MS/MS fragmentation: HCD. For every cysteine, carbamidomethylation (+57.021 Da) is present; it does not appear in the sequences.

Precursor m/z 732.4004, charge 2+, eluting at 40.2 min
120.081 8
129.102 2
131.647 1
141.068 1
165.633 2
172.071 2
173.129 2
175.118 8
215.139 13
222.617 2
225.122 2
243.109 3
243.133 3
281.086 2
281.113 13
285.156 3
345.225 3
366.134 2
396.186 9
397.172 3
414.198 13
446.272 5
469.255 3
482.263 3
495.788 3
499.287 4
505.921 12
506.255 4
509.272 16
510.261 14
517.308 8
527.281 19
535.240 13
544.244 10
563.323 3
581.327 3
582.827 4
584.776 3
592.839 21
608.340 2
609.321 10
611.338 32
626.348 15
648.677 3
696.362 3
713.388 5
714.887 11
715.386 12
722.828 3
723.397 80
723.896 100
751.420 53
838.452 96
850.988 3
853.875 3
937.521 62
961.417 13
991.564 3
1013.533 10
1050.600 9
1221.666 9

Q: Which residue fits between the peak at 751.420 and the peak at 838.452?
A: The two peaks differ by 87.032; this matches serine (S), residue mass 87.032.

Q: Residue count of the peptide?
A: 14 residues.

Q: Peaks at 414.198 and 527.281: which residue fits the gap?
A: A residue mass of 113.084, that of leucine or isoleucine (L/I), matches the observed gap of 113.083.

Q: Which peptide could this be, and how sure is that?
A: ELGNLVSPHATGIR
Reliability: 99%
Not ruled out: -

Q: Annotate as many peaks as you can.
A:
* 175.118 = y1
* 345.225 = y3
* 446.272 = y4
* 517.308 = y5
* 751.420 = y7
* 838.452 = y8
* 937.521 = y9
* 1050.600 = y10
* 582.827 = y11++
* 1221.666 = y12
* 611.338 = y12++
* 243.133 = b2
* 414.198 = b4
* 527.281 = b5
* 626.348 = b6
* 713.388 = b7
* 225.122 = b2-H2O
* 396.186 = b4-H2O
* 397.172 = b4-NH3
* 509.272 = b5-H2O
* 510.261 = b5-NH3
* 608.340 = b6-H2O
* 609.321 = b6-NH3
* 696.362 = b7-NH3
* 215.139 = a2
* 499.287 = a5
* 723.397 = prec-H2O++
* 172.071 = internal-GN
* 285.156 = internal-LGN
* 723.896 = prec-H2O++ 13C

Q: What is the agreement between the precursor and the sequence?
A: Taking 732.4019 as the calculated m/z, the error equals -2.0 ppm.

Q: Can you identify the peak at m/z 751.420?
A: The peak at m/z 751.420 is assigned to y7, which represents the last 7 residues (PHATGIR), charge 1+.

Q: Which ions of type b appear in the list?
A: b2, b4, b5, b6 and b7.

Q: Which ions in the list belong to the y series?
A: y1, y3, y4, y5, y7, y8, y9, y10, y11 and y12.